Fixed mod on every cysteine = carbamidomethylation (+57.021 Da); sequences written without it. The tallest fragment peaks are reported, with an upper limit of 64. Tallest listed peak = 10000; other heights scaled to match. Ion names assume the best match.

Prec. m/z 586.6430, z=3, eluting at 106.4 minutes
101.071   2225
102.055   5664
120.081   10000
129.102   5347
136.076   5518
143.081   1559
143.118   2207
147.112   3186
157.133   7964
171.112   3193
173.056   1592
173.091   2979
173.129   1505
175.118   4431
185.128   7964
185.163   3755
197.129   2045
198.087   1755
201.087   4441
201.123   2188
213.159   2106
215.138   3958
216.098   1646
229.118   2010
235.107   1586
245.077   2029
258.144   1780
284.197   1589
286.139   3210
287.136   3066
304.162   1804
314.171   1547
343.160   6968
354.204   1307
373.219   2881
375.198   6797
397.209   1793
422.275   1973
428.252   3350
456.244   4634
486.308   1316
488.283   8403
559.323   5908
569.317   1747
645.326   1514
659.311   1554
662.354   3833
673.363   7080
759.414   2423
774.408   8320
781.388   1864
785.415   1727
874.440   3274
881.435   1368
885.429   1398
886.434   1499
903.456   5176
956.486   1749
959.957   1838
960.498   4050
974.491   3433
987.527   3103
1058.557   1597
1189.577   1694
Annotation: 175.118: y1 +R | 304.162: y2 +E | 375.198: y3 +A | 488.283: y4 +L | 559.323: y5 +A | 673.363: y6 +N | 774.408: y7 +T | 903.456: y8 +E | 974.491: y9 +A | 1189.577: y12 +GSA | 173.056: b2 +DG | 286.139: b3 +L | 343.160: b4 +G | 456.244: b5 +I | 287.136: y2-NH3 | 886.434: y8-NH3 | 956.486: y9-H2O | 258.144: a3 | 428.252: a5 | 198.087: int. GSA-H2O | 216.098: int. GSA | 284.197: int. LGI | 314.171: int. LAE | 102.055: E immonium
Likeliest peptide: DGLGIIGSAAETNALAER (90%)
Chemical formula: C73H124N22O28
Calculated mass: 1756.8955 Da
Mass error: +6.6 ppm
Share of listed intensity explained: 44%
Cleavages seen: 14 of 17
Neutral mass: 1756.907 Da

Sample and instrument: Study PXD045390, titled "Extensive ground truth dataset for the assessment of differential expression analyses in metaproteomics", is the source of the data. Protein digestion was performed with trypsin. Instrument used: Orbitrap Exploris 480. Fragmentation used: HCD.